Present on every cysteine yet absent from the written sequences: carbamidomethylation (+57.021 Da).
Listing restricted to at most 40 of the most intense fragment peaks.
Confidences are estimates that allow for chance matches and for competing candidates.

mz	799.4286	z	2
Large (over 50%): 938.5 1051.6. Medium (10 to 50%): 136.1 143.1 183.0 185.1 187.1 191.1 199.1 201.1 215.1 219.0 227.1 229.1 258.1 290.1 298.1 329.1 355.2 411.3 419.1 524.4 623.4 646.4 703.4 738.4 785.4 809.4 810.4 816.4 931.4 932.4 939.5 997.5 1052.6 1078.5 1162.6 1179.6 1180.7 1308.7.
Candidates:
1) SMAEQIEADVILLR[+10.0083] (very strong)
Modified residues: a heavy SILAC label on R14
Formula: C62[13C]6H118N14[15N]4O23S
Monoisotopic mass: 1596.8421 Da
Matched intensity: 66%
Backbone bonds with an ion: 12 of 13
Organism: Homo sapiens
Stretches of unproven order: S1-M2
Ion assignments:
185.1 y1
298.1 y2
411.3 y3
524.4 y4
623.4 y5
738.4 y6
809.4 y7
938.5 y8
1051.6 y9
1179.6 y10
1308.7 y11
219.0 b2
290.1 b3
419.1 b4
1162.6 y10-NH3
201.1 b2-H2O
191.1 a2
810.4 y7 13C
939.5 y8 13C
1052.6 y9 13C
1180.7 y10 13C

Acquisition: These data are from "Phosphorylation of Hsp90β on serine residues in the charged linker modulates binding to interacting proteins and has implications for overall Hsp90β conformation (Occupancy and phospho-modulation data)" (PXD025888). The analysed material came from Homo sapiens. Acquisition instrument: Orbitrap Fusion. Fragment m/z values are accurate only to about 0.5.